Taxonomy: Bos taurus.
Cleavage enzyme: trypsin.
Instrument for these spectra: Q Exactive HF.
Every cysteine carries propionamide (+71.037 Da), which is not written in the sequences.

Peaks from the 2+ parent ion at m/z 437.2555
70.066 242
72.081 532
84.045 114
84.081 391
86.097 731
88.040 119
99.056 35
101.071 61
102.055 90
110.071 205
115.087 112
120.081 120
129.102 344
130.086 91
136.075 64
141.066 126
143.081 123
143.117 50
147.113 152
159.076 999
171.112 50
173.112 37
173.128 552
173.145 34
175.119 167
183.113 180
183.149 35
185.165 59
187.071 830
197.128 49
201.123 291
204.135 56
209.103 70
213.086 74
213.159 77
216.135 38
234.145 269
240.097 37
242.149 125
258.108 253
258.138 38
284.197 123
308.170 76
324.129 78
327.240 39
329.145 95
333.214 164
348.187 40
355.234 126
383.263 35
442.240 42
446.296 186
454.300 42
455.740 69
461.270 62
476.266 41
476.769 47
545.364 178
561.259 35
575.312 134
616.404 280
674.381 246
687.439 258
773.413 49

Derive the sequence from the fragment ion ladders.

Precursor record: m/z 437.2555 | charge 2+ | neutral mass 872.496 Da.

From a start of water plus a proton (19.018), the y ions read from the C-terminal end:
y1 147.113: +128.095 = K
y2 234.145: +87.032 = S
y3 333.214: +99.069 = V
y4 446.296: +113.082 = L/I
y5 545.364: +99.068 = V
y6 616.404: +71.040 = A
y7 687.439: +71.035 = A
From the last y ion to the intact peptide (MH+): 186.06 = possibly W, or A + D, or E + G

From the N-terminus, the b series, with one proton (1.007) as its origin:
b ion 187.071: +186.064 = possibly W, or A + D, or E + G
b ion 258.108: +71.037 = A
b ion 329.145: +71.037 = A

That gives [gap 186.064]AAVLVSK; these steps do not settle the rest. L = Leu or Ile.

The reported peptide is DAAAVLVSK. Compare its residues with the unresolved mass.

The gap of 186.064 is DA, calculated 186.064.
Total: 872.497 Da calculated, 872.496 Da from the precursor.

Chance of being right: 99%
Peak assignments:
mz,ion
72.08,imm V
84.08,imm K-NH3
86.10,imm L/I
88.04,a1
115.09,internal AA-CO
129.10,y1-H2O
130.09,y1-NH3
143.08,internal AA
143.12,internal AV-CO
147.11,y1
159.08,a2
171.11,internal AV
185.17,internal VL-CO
187.07,b2
213.16,internal VL
216.14,y2-H2O
234.15,y2
240.10,b3-H2O
242.15,internal AAV
258.11,b3
284.20,internal AVL
329.15,b4
333.21,y3
355.23,internal AAVL
383.26,internal AVLV
446.30,y4
545.36,y5
616.40,y6
687.44,y7